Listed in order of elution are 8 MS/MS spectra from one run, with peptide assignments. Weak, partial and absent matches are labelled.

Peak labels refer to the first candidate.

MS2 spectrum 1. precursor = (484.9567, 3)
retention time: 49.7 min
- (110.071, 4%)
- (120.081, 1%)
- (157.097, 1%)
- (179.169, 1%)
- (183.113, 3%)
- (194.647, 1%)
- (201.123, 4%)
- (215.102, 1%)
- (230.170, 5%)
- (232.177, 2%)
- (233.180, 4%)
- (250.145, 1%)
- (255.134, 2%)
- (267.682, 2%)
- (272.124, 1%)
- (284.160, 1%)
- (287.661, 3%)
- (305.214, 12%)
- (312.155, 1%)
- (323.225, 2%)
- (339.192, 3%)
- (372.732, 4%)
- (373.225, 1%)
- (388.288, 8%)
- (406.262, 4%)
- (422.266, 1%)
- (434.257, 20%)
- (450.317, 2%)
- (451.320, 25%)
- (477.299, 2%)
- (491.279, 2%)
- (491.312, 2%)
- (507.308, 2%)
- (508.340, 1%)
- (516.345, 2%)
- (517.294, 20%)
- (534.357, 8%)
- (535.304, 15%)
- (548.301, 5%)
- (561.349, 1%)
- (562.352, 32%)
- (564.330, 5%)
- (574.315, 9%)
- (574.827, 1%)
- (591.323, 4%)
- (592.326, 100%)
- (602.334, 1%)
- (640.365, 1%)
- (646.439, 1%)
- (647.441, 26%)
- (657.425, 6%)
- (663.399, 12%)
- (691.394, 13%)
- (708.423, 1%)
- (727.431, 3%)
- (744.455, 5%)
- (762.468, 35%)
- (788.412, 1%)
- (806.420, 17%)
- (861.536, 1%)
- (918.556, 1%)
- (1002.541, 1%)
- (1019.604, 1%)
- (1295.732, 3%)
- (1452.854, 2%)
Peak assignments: 157.097 is int. GV, 215.102 is int. VD, 267.682 is y2^2, 272.124 is int. GVD, 305.214 is intact tag, 312.155 is int. DLT[-18.0106], 372.732 is y4-H2O^2, 373.225 is y4-NH3^2, 406.262 is a1, 422.266 is y5-H2O^2, 434.257 is b1, 451.320 is y1, 507.308 is a2, 516.345 is y2-H2O, 517.294 is b2-H2O, 534.357 is y2, 535.304 is b2, 564.330 is a3, 574.315 is b3-H2O, 592.326 is b3, 647.441 is y3, 663.399 is a4, 691.394 is b4, 744.455 is y4-H2O, 762.468 is y4, 788.412 is b5-H2O, 806.420 is b5, 861.536 is y5, 918.556 is y6, 1002.541 is b7, 1019.604 is y7, 1452.854 is prec
Top candidate: [+304.2071]-ETGVDLT[-18.0106]K[+304.2071] - strong

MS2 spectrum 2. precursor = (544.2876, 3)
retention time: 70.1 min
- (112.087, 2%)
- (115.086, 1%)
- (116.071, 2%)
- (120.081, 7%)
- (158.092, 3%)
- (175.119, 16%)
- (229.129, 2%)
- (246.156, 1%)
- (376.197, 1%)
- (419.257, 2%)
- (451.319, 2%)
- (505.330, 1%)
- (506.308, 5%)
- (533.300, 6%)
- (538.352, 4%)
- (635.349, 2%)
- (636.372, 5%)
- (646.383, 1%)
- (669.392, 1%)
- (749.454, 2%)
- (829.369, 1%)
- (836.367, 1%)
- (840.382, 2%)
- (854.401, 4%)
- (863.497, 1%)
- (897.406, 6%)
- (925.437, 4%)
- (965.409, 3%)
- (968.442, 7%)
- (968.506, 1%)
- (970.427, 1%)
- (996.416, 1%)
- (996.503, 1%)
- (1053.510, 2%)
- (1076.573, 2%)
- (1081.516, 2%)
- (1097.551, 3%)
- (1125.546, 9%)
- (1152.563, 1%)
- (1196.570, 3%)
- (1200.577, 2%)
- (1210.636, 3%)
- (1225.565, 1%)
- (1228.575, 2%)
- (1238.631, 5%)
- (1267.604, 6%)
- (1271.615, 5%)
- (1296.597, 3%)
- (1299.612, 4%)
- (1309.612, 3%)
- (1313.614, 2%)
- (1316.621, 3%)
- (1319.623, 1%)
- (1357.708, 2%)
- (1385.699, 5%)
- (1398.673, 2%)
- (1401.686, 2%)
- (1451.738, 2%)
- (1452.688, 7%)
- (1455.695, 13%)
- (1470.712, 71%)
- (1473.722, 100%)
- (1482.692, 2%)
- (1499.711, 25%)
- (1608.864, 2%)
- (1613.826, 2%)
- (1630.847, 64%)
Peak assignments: 112.087 is imm(R-NH3), 120.081 is imm(F), 158.092 is y1-NH3, 175.119 is y1, 229.129 is y2-NH3, 246.156 is y2, 376.197 is y3-NH3, 419.257 is b1, 506.308 is y4, 533.300 is b2, 635.349 is y5, 646.383 is b3, 840.382 is y7-NH3, 897.406 is y8-NH3, 968.442 is y9-NH3, 968.506 is a7, 996.503 is b7, 1097.551 is a8, 1125.546 is b8, 1210.636 is a9, 1238.631 is b9, 1357.708 is a10, 1385.699 is b10, 1630.847 is prec
Top candidate: [+304.2071]-NNLAGAEELFAR, carrying a sodium ion in place of a proton (+21.982 Da) at an undetermined site - strong

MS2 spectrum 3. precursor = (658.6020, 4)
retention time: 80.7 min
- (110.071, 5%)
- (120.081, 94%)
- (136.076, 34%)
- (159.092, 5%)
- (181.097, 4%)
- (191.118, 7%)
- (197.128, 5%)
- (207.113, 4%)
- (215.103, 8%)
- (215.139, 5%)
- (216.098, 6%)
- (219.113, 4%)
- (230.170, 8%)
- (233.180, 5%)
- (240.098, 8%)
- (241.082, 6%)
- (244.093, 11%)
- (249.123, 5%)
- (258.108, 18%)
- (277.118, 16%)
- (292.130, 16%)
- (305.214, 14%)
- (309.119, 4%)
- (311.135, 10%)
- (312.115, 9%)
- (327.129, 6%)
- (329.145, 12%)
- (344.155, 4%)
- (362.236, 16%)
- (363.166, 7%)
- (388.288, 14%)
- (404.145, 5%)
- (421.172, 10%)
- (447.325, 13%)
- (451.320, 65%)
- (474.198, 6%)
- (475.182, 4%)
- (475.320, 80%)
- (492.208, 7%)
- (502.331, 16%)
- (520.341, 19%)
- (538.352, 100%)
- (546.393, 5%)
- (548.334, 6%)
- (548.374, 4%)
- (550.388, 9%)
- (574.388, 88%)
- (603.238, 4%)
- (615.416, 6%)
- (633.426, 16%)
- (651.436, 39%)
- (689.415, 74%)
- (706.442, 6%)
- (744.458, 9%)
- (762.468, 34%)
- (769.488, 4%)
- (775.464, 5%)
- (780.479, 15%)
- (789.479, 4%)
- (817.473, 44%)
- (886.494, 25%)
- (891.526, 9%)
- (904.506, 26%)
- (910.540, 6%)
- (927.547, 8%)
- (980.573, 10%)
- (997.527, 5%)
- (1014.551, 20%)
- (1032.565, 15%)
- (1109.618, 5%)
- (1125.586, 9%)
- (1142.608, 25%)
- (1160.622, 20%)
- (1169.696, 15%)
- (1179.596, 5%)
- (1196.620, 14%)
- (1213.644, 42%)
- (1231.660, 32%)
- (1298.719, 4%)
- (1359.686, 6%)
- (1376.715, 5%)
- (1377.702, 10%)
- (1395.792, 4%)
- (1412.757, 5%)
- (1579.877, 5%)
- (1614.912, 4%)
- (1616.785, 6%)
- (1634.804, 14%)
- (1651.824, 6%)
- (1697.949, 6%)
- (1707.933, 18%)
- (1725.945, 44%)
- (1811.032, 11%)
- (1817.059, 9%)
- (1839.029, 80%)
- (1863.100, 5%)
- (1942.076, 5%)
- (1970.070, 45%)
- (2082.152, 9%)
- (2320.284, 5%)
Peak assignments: no ion series assigned
Top candidate: unidentified

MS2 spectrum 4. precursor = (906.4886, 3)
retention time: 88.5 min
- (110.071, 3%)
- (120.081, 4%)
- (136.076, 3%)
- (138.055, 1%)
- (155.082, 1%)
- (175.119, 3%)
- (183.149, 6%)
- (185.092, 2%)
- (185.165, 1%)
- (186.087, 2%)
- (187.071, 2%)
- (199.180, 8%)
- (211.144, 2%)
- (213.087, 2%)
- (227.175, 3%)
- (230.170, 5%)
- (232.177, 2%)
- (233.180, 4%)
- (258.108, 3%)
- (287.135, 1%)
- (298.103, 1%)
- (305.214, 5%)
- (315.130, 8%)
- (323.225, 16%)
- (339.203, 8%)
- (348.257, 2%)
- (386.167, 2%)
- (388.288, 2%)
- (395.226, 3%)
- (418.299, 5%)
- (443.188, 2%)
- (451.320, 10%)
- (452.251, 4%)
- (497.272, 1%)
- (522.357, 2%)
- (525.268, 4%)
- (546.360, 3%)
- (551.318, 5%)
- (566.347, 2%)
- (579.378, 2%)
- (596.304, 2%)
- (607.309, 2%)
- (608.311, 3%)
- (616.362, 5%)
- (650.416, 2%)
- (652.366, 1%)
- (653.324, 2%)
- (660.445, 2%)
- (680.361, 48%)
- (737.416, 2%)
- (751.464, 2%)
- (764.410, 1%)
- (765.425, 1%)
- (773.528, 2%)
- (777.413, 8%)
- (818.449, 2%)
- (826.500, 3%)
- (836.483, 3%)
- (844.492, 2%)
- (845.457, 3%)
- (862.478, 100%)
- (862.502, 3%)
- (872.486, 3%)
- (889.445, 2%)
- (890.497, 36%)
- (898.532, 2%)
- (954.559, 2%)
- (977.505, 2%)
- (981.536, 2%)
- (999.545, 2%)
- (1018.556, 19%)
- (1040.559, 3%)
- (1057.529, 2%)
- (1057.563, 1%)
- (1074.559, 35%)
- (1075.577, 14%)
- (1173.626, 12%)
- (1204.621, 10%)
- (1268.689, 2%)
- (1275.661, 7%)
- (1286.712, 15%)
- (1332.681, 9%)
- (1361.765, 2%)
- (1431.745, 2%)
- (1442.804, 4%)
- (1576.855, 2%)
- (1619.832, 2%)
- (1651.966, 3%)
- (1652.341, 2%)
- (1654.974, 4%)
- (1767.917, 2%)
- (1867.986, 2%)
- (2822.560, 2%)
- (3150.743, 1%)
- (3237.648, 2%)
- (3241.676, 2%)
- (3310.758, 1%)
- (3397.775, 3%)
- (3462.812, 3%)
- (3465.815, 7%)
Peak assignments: 136.076 is imm(Y), 155.082 is int. PG, 175.119 is y1, 183.149 is int. PI-CO, 185.092 is int. PD-CO, 186.087 is int. QG, 187.071 is int. GE, 211.144 is int. PI, 213.087 is int. PD, 258.108 is int. GEA, 305.214 is intact tag, 315.130 is int. QGE, 339.203 is int. PIQ, 386.167 is int. QGEA, 452.251 is b1, 525.268 is int. PIQGE, 551.318 is b2, 596.304 is int. PIQGEA, 616.362 is b3-CH4SO, 652.366 is a3, 680.361 is b3, 765.425 is y7, 777.413 is b4, 826.500 is b5-CH4SO, 845.457 is y8-NH3, 862.478 is y8, 862.502 is a5, 872.486 is b5-H2O, 890.497 is b5, 954.559 is b6-CH4SO, 977.505 is y9, 1018.556 is b6, 1057.529 is y10-NH3, 1057.563 is b7-H2O, 1074.559 is y10, 1075.577 is b7, 1173.626 is y11, 1204.621 is b8, 1268.689 is y12-H2O, 1275.661 is b9, 1286.712 is y12, 1332.681 is b10, 1431.745 is b11, 1442.804 is y14
Top candidate: [+304.2071]-M[+15.9949]VEPIQGEAGVIVPDPGYLTGVR - very strong

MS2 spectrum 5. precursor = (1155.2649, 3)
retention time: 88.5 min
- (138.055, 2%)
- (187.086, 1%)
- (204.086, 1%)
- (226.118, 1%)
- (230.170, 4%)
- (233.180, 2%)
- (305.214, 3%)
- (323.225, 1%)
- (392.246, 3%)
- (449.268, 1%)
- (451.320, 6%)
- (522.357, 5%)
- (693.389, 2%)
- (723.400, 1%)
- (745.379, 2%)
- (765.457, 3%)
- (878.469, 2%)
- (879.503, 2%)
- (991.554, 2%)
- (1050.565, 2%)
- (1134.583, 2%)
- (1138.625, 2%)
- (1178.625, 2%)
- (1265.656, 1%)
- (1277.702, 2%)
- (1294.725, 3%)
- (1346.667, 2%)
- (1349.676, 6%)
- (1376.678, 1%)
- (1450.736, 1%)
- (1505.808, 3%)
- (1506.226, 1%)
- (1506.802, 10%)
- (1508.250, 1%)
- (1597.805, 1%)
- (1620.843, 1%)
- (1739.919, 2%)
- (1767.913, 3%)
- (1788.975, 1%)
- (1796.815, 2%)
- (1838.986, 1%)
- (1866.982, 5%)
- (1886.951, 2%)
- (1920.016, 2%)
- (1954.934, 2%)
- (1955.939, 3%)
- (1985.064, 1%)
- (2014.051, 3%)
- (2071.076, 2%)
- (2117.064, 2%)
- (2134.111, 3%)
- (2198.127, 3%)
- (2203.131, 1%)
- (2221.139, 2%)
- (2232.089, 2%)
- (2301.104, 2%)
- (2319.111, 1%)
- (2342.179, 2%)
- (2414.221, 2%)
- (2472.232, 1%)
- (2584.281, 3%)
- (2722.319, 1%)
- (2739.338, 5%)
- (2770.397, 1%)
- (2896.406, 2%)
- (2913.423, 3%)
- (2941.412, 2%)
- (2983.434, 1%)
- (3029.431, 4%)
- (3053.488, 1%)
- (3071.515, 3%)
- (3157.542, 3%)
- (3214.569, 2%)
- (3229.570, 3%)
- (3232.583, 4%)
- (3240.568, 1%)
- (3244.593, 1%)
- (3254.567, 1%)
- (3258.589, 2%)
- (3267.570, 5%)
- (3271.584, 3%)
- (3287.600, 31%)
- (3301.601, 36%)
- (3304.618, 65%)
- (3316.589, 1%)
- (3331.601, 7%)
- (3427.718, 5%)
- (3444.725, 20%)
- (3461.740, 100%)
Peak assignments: no ion series assigned
Top candidate: unknown

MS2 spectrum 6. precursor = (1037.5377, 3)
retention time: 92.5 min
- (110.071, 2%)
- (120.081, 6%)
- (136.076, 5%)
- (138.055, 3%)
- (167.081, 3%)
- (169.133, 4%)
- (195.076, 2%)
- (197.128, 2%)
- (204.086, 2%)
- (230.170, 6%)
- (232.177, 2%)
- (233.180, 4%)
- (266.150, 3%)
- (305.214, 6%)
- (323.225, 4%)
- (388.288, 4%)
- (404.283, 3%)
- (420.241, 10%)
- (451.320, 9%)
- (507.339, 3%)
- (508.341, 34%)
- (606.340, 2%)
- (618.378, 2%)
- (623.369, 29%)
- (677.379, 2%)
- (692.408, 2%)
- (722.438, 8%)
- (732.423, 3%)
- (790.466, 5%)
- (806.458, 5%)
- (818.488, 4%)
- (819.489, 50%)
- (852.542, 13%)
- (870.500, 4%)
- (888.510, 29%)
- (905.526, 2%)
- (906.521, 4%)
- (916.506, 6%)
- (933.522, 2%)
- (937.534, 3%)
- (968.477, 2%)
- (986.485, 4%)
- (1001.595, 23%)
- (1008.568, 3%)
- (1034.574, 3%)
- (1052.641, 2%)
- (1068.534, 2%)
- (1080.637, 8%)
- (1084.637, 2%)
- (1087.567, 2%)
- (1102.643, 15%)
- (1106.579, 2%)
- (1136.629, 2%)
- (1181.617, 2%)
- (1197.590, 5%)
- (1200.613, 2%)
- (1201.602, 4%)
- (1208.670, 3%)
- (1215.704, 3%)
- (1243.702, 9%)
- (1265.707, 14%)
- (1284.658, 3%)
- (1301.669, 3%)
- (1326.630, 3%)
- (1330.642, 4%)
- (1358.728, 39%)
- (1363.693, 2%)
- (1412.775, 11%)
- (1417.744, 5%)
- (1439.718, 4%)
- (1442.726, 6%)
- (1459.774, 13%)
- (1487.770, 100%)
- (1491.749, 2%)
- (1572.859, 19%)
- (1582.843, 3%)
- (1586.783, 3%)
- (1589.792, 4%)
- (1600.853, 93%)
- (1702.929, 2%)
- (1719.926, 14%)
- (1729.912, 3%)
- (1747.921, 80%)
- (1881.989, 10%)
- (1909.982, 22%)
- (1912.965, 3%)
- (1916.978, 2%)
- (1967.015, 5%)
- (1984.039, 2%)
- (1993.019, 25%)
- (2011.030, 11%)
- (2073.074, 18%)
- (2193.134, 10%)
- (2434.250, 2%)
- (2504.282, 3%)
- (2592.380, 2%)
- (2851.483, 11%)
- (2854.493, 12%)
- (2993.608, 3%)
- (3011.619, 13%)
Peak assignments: 120.081 is imm(F), 136.076 is imm(Y), 169.133 is int. PV-CO, 197.128 is int. PV, 305.214 is intact tag, 420.241 is b1, 451.320 is y1, 508.341 is y2, 606.340 is y3-NH3, 623.369 is y3, 722.438 is y4, 819.489 is y5, 852.542 is b2, 888.510 is y6-H3PO4, 968.477 is y6-H2O, 986.485 is y6, 1001.595 is y7-H3PO4, 1052.641 is a4, 1080.637 is b4, 1102.643 is y8-H3PO4, 1200.613 is y8, 1215.704 is a5, 1243.702 is b5, 1265.707 is y9-H3PO4, 1330.642 is b17^2, 1358.728 is b6, 1363.693 is y9, 1412.775 is y10-H3PO4, 1459.774 is a7, 1487.770 is b7, 1572.859 is a8, 1582.843 is b8-H2O, 1600.853 is b8, 1719.926 is a9, 1729.912 is b9-H2O, 1747.921 is b9
Top candidate: [+304.2071]-DK[+304.2071]PMYDEIFYTLS[+79.9663]PVDGK[+304.2071] - very strong

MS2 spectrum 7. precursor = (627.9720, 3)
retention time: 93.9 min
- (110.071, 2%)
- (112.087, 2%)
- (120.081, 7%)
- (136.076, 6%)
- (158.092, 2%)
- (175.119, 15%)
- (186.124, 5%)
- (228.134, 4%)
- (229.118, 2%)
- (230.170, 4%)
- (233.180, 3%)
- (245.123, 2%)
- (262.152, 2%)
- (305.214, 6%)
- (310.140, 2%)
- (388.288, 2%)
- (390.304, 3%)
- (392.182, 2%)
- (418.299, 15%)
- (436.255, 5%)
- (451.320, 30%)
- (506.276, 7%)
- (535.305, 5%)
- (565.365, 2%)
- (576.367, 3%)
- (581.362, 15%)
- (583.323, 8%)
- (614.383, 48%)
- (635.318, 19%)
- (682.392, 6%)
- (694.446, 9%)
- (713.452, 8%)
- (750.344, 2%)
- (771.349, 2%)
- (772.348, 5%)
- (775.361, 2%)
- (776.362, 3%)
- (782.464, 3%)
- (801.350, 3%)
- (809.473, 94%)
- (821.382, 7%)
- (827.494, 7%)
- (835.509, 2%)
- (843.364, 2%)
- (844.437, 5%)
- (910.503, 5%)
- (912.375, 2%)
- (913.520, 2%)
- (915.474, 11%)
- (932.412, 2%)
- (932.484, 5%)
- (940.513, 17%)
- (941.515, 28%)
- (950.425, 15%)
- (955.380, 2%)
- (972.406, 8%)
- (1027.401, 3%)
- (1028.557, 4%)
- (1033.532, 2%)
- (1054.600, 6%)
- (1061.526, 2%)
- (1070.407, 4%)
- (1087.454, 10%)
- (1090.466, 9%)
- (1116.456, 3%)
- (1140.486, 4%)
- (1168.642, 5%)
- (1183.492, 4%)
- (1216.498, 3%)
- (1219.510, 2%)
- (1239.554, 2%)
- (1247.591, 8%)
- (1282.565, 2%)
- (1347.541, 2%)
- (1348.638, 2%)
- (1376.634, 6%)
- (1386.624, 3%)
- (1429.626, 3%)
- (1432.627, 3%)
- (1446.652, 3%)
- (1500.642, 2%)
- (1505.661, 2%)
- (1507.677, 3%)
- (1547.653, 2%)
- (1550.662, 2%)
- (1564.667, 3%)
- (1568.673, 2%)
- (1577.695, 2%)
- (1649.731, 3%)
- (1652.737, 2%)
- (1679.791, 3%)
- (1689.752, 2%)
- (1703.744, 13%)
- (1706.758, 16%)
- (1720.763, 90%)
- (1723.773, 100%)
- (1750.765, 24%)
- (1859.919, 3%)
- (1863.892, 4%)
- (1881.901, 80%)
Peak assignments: 112.087 is imm(R-NH3), 120.081 is imm(F), 158.092 is y1-NH3, 175.119 is y1, 245.123 is y2-NH3, 262.152 is y2, 305.214 is intact tag, 436.255 is b1, 506.276 is y4, 583.323 is b2, 635.318 is y5, 682.392 is b3, 750.344 is y6, 821.382 is y7, 932.412 is y8-H2O, 932.484 is b5, 950.425 is y8, 1033.532 is a6, 1061.526 is b6, 1070.407 is y9-NH3, 1183.492 is y10-NH3, 1247.591 is b8, 1282.565 is y11-NH3, 1348.638 is a9, 1376.634 is b9, 1429.626 is y12-NH3, 1446.652 is y12, 1507.677 is b10, 1881.901 is prec
Top candidate: [+304.2071]-MFVLDEADEMLSR with a sodium ion in place of a proton (+21.982 Da); the site is not settled - strong

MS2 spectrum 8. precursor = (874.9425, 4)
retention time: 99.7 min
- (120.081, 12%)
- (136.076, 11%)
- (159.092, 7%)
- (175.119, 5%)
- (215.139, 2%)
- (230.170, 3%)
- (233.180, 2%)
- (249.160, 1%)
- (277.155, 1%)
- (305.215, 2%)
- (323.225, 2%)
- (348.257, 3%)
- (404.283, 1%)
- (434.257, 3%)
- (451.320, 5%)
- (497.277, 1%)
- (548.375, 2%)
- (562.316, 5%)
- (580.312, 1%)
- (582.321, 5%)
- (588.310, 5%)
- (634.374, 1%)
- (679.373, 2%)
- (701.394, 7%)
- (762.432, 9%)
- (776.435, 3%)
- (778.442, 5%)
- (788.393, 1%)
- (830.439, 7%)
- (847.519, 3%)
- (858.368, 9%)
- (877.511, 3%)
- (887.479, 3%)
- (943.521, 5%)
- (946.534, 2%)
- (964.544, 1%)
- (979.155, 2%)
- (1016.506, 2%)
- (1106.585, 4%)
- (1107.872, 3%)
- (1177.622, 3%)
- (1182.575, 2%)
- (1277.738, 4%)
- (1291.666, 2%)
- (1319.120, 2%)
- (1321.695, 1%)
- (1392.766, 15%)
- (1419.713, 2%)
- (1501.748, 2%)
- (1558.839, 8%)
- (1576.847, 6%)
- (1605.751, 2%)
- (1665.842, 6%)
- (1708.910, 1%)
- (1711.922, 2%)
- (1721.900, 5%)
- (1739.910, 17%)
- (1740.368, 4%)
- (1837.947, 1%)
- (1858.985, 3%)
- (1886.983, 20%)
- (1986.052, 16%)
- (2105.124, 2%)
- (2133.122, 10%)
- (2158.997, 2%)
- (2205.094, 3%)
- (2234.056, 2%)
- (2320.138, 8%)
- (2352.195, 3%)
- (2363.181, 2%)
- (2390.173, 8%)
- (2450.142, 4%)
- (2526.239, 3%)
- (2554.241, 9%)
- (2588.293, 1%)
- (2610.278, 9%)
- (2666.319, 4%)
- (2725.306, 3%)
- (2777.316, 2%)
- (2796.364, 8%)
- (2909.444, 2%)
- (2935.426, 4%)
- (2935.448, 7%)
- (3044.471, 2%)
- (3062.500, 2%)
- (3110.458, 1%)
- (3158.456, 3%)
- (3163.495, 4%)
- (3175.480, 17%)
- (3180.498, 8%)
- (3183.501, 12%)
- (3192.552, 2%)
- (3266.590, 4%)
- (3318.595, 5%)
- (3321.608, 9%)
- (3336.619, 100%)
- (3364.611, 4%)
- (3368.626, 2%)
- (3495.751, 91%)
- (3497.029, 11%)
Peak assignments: 120.081 is imm(F), 136.076 is imm(Y), 175.119 is y1, 305.215 is intact tag, 434.257 is b1, 562.316 is b2, 580.312 is y11-H2O^2, 588.310 is y6, 701.394 is y7, 830.439 is y8, 887.479 is b5, 943.521 is y9, 979.155 is y23^3, 1106.585 is y10, 1177.622 is y11, 1291.666 is y12, 1419.713 is y13, 1708.910 is b9, 2320.138 is b14, 2352.195 is y18, 2526.239 is a16, 2554.241 is b16, 2610.278 is y20, 2725.306 is y21, 2796.364 is b18, 2909.444 is b19, 2935.448 is y23
Top candidate: [+304.2071]-EQPLDEEMK[+304.2071]EAFQNAYLELGGLGER and a sodium ion in place of a proton (+21.982 Da), position not fixed by the fragments - strong

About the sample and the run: The sample under study is from Rattus norvegicus. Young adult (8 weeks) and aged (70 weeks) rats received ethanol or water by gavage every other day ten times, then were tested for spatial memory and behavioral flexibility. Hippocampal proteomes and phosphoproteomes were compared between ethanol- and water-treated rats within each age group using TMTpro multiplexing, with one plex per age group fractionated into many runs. Conditions of this sample: material: hippocampus; time: aged (70 weeks old at start); tmt mix: ethanol gavage and water gavage rats; fraction: 22. Cleavage enzyme: trypsin. The experiment used Q Exactive HF as its mass spectrometer.